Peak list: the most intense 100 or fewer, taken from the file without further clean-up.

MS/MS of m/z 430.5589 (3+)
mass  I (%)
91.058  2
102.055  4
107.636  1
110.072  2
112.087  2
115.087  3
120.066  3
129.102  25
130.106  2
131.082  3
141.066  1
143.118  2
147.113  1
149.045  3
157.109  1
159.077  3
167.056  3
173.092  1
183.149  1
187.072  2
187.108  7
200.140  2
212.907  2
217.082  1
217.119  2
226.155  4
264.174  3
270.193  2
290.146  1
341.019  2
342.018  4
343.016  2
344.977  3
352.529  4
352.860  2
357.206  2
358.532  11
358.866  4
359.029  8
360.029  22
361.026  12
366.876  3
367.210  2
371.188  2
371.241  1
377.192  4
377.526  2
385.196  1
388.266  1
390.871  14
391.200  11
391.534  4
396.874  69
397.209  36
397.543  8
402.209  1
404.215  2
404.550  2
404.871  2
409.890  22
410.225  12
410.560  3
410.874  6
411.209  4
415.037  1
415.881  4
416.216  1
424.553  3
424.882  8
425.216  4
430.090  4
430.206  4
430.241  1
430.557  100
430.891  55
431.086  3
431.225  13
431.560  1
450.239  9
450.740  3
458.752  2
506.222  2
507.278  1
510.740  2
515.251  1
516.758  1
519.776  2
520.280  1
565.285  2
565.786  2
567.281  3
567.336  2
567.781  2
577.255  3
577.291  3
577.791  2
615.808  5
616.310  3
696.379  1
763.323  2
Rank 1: RLTRGEADRDT
Estimated confidence: 99%
Precursor mass error: +5.0 ppm; Cleavages seen: 8 of 10; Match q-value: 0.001; Source protein: Small ribosomal subunit protein eS10 (RPS10, P46783); Observed mass: 1288.655 Da; Order taken from the database: G5-E6, R9-D10
Assignments: y_1-H2O = 102.055, imm. R-NH3 = 112.087, y_1 = 120.066, y_2-H2O = 217.082, b_4++ = 264.174, b_2 = 270.193, b_6++ = 357.206, b_3 = 371.241, precursor-H2O+++ = 424.553, precursor-NH3+++ = 424.882, precursor-NH3+++ isotope = 425.216, precursor+++ = 430.557, precursor+++ isotope = 430.891, precursor+++ 2nd isotope = 431.225, precursor+++ 3rd isotope = 431.560, b_8++ = 450.239, b_8++ isotope = 450.740, y_4 = 506.222, y_9++ = 510.740, b_9-NH3++ = 519.776, b_9-NH3++ isotope = 520.280, y_10++ = 567.281, b_5-NH3 = 567.336, y_10++ isotope = 567.781, y_5 = 577.255, b_10-NH3++ = 577.291, b_10-NH3++ isotope = 577.791, b_6-NH3 = 696.379, y_7 = 763.323

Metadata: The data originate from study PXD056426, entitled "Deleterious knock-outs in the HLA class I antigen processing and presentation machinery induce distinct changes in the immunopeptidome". The sample is from Homo sapiens. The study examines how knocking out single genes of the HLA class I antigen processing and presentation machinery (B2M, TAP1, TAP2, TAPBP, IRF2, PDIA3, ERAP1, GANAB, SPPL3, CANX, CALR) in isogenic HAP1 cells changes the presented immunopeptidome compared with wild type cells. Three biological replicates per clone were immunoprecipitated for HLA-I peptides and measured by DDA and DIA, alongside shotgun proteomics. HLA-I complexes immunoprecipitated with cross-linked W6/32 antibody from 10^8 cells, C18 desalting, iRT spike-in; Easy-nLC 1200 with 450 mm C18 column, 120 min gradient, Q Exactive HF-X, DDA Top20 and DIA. Sample details: strain: HAP1; material: cultured cells; extract: HLA class I immunopeptides (W6/32 immunoprecipitation). No protease step here; the peptides were measured undigested. Fragmentation | HCD.